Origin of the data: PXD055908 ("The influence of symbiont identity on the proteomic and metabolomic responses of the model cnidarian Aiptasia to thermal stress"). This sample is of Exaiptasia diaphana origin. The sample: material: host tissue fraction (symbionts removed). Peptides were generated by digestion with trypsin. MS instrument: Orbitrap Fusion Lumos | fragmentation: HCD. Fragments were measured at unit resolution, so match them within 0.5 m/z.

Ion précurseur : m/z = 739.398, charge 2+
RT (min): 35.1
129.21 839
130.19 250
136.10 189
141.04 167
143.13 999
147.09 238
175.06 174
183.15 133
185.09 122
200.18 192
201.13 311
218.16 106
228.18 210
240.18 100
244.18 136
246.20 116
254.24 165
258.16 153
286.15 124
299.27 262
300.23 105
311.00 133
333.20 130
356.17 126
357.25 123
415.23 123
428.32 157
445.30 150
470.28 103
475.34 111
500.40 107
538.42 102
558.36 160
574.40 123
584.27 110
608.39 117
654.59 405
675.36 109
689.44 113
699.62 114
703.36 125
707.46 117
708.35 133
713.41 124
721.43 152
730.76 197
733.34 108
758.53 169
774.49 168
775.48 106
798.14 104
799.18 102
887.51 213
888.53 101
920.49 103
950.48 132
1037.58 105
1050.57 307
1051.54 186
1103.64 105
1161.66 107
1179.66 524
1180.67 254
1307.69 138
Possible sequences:
  (+57.02)-IKEYEAELAQVK (highly likely, 90%)
Calculated mass: 1476.7824 Da
Intensity explained: 55%
Protein: ATP synthase subunit d, mitochondrial (A0A913XA91)
Protein positions: 112-123
Organism: Exaiptasia diaphana
Precursor neutral mass: 1476.781 Da
Order not shown by the fragments: A6-E7, A9-Q10
Assigned peaks: 143.13 [a1] | 129.21 [y1-H2O] | 1179.66 [y10] | 654.59 [y11²⁺] | 1050.57 [y9] | 299.27 [b2] | 1180.67 [y10 isotope] | 147.09 [y1] | 887.51 [y8] | 228.18 [y2-H2O] | 136.10 [immonium Y] | 1051.54 [y9 isotope] | 758.53 [y7] | 774.49 [b6-NH3] | 558.36 [y5] | 428.32 [b3] | 445.30 [y4] | 1307.69 [y11] | 703.36 [b5-NH3] | 574.40 [b4-NH3] | 246.20 [y2] | 1161.66 [y10-H2O] | 775.48 [b6-NH3 isotope] | 920.49 [b7] | 888.53 [y8 isotope]